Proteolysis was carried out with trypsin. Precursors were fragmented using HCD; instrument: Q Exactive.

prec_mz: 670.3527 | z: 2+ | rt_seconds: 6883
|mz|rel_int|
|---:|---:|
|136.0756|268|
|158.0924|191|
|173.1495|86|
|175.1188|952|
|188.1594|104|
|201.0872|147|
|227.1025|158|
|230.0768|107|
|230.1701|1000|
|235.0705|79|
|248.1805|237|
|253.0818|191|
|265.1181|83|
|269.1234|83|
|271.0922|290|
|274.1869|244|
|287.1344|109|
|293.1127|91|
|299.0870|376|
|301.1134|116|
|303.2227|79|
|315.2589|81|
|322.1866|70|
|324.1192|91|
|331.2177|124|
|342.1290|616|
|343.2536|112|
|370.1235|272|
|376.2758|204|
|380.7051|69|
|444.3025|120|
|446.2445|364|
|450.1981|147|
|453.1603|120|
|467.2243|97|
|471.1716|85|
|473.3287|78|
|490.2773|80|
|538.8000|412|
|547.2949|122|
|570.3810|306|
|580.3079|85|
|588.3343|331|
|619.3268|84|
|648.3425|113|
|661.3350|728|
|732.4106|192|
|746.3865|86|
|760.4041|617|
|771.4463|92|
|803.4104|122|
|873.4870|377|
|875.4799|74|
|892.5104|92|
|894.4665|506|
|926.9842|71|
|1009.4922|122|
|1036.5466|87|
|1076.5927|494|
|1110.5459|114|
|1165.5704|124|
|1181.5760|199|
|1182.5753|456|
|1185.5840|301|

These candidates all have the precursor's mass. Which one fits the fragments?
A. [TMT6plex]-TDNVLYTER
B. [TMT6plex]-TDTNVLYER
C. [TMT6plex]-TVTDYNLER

B, namely [TMT6plex]-TDTNVLYER. Matched b and y fragment ions: 6 for A, 12 for B and 4 for C.

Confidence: 90%
Identified fragments: 230.17 intact tag, 175.12 y1, 661.34 b4, 760.40 b5, 894.47 y7, 873.49 b6, 446.24 b2, 136.08 imm(Y), 732.41 a5, 158.09 y1-NH3, 450.20 y3-NH3, 331.22 b1, 547.29 b3, 1009.49 y8, 287.13 y2-NH3, 467.22 y3, 1036.55 b7, 580.31 y4, 303.22 a1